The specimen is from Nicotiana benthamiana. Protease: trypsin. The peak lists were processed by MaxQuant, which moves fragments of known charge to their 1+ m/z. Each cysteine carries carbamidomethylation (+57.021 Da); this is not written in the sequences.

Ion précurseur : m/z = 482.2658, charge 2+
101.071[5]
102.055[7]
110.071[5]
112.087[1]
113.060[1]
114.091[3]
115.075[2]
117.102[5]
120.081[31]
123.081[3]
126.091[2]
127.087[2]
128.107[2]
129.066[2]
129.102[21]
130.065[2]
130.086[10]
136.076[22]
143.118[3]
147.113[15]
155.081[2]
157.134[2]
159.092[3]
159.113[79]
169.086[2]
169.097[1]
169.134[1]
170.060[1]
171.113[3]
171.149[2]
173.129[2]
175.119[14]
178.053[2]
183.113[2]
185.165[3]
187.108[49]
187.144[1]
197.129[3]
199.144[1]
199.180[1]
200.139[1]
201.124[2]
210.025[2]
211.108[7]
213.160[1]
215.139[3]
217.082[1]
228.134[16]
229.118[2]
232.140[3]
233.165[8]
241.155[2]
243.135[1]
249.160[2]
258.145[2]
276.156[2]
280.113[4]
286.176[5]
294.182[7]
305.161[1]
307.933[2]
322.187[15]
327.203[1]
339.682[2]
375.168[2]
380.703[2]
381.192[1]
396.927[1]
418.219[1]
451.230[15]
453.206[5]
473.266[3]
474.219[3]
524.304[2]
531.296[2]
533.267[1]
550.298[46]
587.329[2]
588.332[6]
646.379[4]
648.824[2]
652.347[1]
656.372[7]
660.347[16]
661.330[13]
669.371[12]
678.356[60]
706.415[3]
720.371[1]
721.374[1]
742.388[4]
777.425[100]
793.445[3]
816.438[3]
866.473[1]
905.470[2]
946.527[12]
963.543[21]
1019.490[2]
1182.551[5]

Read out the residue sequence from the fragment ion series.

Neutral mass 962.517 Da (precursor m/z 482.2658, 2+).

y series read C-terminus first; origin at water plus a proton (19.018):
y1 175.119: +156.101 = R
y2 322.187: +147.068 = F
y3 451.230: +129.043 = E
y4 550.298: +99.068 = V
y5 678.356: +128.058 = Q
y6 777.425: +99.069 = V
What is left from the last y ion to MH+: 186.10 = possibly S + V (order not shown)

b series (read from the N-terminus; start 1.007, a proton):
b2 187.108: +186.101 = possibly S + V (order not shown)
b3 286.176: +99.068 = V

Putting the steps together: <186.101>VQVEFR. This is not a full sequence.

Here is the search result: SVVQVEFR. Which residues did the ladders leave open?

Gap 186.101 -> SV (186.100)
Calculated mass 962.519 Da; observed 962.517 Da.

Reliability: 99%
Peak assignments:
| m/z | ion |
|---|---|
| 101.07 | Imm-Q |
| 102.06 | Imm-E |
| 112.09 | Imm-R-NH3 |
| 120.08 | Imm-F |
| 159.11 | a2 |
| 169.10 | b2-H2O |
| 171.15 | internal VV-CO |
| 175.12 | y1 |
| 187.11 | b2 |
| 199.14 | internal VV |
| 200.14 | internal VQ-CO |
| 201.12 | internal VE-CO |
| 211.11 | internal VE-H2O |
| 228.13 | internal VQ |
| 229.12 | internal VE |
| 286.18 | b3 |
| 305.16 | y2-NH3 |
| 322.19 | y2 |
| 327.20 | internal VVQ |
| 339.68 | y5^2 |
| 380.70 | y6-NH3^2 |
| 451.23 | y3 |
| 473.27 | parent-H2O^2 |
| 533.27 | y4-NH3 |
| 550.30 | y4 |
| 660.35 | y5-H2O |
| 661.33 | y5-NH3 |
| 678.36 | y5 |
| 777.43 | y6 |